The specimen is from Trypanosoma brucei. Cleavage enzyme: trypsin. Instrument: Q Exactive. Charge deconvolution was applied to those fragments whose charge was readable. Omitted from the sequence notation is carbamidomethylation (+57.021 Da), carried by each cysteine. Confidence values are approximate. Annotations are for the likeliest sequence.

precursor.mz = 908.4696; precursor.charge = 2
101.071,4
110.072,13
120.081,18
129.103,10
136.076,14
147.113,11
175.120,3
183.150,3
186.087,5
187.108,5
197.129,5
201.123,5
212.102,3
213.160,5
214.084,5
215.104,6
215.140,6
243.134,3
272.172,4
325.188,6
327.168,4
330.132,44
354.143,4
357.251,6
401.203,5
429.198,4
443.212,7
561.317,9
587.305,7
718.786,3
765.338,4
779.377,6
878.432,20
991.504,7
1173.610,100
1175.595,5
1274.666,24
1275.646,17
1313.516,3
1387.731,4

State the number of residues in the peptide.
Number of residues: 15.

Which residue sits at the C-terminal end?
Arginine, written R.

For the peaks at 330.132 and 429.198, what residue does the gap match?
Delta = 99.066; match: valine (V) (residue mass 99.068).

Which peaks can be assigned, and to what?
{"175.120": "y1", "561.317": "y4", "1173.610": "y9", "587.305": "y9^2+", "1274.666": "y10", "1387.731": "y11", "215.104": "b2", "330.132": "b3", "429.198": "b4", "187.108": "a2", "401.203": "a4", "197.129": "int LT-H2O", "201.123": "int SL", "213.160": "int VL", "215.140": "int LT", "243.134": "int IE", "443.212": "int DDVL"}

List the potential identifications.
VDDVLTPCLIESLWR
Estimated probability: 0.99

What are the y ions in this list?
y1, y4, y9, y10 and y11.

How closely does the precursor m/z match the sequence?
+0.5 ppm, based on a calculated m/z of 908.4691.

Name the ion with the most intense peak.
Peak at m/z 1173.610, assigned y9: the last 9 residues (PCLIESLWR), charge 1+.